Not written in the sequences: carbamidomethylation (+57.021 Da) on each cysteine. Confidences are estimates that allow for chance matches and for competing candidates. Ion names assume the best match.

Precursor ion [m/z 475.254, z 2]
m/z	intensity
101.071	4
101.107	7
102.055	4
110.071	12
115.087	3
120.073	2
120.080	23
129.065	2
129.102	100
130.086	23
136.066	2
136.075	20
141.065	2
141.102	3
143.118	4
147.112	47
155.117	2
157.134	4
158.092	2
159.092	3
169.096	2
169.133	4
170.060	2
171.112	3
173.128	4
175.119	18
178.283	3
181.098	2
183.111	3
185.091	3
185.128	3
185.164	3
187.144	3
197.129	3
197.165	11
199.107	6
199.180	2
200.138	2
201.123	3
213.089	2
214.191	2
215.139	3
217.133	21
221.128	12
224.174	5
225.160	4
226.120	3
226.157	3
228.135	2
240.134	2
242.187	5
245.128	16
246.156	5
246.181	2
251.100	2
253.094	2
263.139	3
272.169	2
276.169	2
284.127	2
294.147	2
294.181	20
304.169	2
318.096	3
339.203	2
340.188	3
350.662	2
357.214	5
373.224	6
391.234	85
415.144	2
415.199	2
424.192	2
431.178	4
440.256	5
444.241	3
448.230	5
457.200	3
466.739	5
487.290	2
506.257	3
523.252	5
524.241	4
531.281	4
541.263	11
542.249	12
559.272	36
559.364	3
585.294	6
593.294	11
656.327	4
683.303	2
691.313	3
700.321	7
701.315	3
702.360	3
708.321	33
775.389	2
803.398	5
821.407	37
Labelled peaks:
ion	m/z
y1	147.112
y2	294.181
y3	391.234
y4	506.257
y5	593.294
y6	708.321
y7	821.407
b2	242.187
b3	357.214
b4	444.241
b5	559.272
b6	656.327
b7	803.398
y1-H2O	129.102
y1-NH3	130.086
y2-H2O	276.169
y3-H2O	373.224
b2-H2O	224.174
b2-NH3	225.160
b3-H2O	339.203
b3-NH3	340.188
b5-H2O	541.263
b5-NH3	542.249
a1	101.107
a2	214.191
a5	531.281
precursor-NH3^2+	466.739
DP-CO internal	185.091
DP internal	213.089
PF-CO internal	217.133
PF internal	245.128
DSD internal	318.096
DSDP internal	415.144
LDSD internal	431.178
imm(F)	120.080
Call: KLDSDPFK, 99%
Monoisotopic mass: 948.4916 Da | Intensity explained: 69% | Residues the ladder does not order: none

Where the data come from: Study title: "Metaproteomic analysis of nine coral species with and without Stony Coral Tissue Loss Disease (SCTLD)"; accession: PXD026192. Digestion of the proteins employed trypsin. Note that the instrument was Orbitrap Fusion Lumos.